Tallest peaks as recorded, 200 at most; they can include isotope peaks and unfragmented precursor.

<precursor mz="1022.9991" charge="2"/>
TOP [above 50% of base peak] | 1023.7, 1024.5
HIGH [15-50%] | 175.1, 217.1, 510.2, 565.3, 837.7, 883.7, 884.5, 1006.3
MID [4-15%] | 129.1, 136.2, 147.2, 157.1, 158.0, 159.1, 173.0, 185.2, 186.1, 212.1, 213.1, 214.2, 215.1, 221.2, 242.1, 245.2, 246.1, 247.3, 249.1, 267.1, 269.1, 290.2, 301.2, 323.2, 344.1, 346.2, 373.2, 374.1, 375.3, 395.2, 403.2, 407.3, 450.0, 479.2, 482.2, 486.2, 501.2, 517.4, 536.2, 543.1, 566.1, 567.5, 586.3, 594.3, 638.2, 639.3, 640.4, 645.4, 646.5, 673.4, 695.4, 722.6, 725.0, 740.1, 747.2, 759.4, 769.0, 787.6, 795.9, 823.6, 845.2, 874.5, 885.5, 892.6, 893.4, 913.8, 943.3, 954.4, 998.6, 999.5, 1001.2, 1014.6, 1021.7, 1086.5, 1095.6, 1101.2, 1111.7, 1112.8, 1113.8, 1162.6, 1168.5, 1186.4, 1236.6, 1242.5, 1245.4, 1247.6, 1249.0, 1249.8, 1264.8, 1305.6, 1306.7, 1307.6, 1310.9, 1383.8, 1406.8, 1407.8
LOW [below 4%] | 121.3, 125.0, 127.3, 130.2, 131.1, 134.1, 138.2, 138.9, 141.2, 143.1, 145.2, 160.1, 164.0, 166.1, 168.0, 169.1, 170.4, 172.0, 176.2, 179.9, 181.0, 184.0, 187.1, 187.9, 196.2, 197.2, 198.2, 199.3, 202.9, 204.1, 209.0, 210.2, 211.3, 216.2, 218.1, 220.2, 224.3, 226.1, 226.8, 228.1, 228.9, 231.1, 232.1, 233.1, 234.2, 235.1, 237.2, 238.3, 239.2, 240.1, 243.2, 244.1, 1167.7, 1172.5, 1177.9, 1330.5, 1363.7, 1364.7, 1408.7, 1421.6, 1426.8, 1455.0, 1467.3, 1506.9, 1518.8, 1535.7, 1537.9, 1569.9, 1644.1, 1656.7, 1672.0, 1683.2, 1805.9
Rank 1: MLQHETGHLDGFLYLDR
How sure: 0.99
Precursor mass error: +0.0 ppm
Explained intensity: 21%
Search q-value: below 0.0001
Protein match: Peptide deformylase (def, A0QQP8)
Location: 145-161
Neutral mass: 2043.984 Da
Residues the ladder does not order: M1-L2, G7-H8, G11-Y14
Peak annotations:
136.2	imm. Y
157.1	y1-H2O
158.0	y1-NH3
175.1	y1
217.1	a2
245.2	b2
290.2	y2
373.2	b3
403.2	y3
482.2	a4
510.2	b4
639.3	b5
883.7	y7
884.5	y7 13C
998.6	y8
1111.7	y9
1162.6	b10
1305.6	y11
1406.8	y12
1407.8	y12 13C
1518.8	y13-NH3
1535.7	y13

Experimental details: Sample source (organism): Mycolicibacterium smegmatis. Whole-cell proteomics of Mycobacterium smegmatis wild type and a nagA deletion mutant grown in 7H9 medium to mid-exponential phase. The study asks how loss of the GlcNAc-6-P deacetylase NagA changes cell wall related protein abundance. Sample details: material: whole cells; medium: Middlebrook 7H9; time: mid-exponential phase (OD600 0.8); genotype: wild type. Digest: trypsin. Measured on Orbitrap Fusion. Fragments were measured at unit resolution, so match them within 0.5 m/z.